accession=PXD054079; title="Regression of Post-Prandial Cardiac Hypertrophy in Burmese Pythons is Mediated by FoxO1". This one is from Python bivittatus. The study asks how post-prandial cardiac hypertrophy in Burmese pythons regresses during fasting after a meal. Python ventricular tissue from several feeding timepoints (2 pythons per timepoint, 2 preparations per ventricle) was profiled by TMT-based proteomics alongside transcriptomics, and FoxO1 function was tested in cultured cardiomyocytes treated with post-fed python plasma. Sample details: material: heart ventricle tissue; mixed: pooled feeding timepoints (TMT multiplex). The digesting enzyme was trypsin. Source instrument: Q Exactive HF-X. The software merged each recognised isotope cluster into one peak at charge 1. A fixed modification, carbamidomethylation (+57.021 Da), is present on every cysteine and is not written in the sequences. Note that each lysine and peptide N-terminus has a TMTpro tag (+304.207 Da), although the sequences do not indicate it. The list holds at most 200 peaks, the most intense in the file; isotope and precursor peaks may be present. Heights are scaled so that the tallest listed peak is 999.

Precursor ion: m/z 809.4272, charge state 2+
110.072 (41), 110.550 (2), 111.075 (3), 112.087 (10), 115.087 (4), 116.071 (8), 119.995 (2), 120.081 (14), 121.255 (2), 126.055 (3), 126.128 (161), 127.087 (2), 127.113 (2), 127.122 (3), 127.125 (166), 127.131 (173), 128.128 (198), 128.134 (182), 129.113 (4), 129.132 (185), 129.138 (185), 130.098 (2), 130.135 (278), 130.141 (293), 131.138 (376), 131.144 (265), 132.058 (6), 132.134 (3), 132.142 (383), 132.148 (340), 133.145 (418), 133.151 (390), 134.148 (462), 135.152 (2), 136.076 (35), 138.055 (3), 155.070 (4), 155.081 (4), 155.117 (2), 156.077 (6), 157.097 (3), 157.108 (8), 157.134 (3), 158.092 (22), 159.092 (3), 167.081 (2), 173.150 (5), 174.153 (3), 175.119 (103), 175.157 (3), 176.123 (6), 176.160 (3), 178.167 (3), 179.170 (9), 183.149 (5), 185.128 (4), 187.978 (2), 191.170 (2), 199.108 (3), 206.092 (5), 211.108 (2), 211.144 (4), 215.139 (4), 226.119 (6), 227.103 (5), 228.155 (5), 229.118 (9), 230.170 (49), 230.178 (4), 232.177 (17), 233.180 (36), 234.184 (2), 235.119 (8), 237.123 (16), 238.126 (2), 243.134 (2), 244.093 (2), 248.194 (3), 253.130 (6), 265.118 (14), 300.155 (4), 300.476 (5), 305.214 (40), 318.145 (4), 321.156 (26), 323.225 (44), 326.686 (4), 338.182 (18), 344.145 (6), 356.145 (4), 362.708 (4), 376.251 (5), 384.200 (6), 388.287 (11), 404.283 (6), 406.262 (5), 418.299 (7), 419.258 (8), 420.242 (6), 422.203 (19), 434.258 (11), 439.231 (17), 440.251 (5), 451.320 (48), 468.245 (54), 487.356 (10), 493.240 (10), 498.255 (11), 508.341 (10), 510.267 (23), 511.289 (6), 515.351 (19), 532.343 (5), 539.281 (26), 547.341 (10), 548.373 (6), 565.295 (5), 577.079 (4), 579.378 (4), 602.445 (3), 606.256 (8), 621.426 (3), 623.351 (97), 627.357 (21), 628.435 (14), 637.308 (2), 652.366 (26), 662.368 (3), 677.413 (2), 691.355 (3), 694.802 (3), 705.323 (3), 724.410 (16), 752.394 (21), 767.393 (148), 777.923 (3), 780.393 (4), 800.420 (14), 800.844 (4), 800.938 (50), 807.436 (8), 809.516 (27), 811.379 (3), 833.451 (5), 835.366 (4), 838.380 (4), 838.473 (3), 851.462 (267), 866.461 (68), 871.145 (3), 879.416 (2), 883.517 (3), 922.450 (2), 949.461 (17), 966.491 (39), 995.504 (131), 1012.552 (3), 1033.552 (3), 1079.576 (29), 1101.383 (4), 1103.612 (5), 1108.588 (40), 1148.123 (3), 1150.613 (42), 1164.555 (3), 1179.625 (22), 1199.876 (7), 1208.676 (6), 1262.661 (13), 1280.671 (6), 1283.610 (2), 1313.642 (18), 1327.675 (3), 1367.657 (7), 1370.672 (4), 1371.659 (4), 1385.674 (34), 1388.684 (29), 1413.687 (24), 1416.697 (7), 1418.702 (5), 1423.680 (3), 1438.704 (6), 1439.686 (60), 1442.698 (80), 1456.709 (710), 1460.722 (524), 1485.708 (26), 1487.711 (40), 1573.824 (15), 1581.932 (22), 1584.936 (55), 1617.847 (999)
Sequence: M[Dioxidation]ALDVEIATYR
Conf.: probable, 90%
Modified residues: dioxidation on M1; Monoisotopic mass: 1616.8404 Da; Precursor mass error: -0.4 ppm; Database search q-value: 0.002; Protein match: Desmin (DES, A0A9F2KTA2); Species: Python bivittatus; Observed mass: 1616.840 Da; Residues the ladder does not order: none
Ions assigned:
1617.847 precursor
134.148 tag reporter
133.145 tag reporter
133.151 tag reporter
132.142 tag reporter
131.138 tag reporter
132.148 tag reporter
130.141 tag reporter
130.135 tag reporter
851.462 y7
131.144 tag reporter
128.128 tag reporter
129.132 tag reporter
129.138 tag reporter
128.134 tag reporter
127.131 tag reporter
127.125 tag reporter
126.128 tag reporter
767.393 b4
995.504 b6
175.119 y1
623.351 y5
866.461 b5
468.245 b1
1150.613 y10
1108.588 b7
305.214 whole tag
966.491 y8
136.076 Y immonium
1079.576 y9
539.281 b2
652.366 b3
321.156 y2-NH3
510.267 y4
1179.625 b8
158.092 y1-NH3
752.394 y6
422.203 y3-NH3
338.182 y2
439.231 y3
949.461 y8-NH3
800.420 precursor-H2O 2+
1262.661 b9-H2O
112.087 R-NH3 immonium
493.240 y4-NH3
157.108 y1-H2O
1280.671 b9
176.123 y1 isotope
344.145 int. DVE
511.289 a2
440.251 a1
833.451 y7-H2O
129.113 R immonium
300.155 int. ALD
127.122 tag reporter
132.134 tag reporter
135.152 tag reporter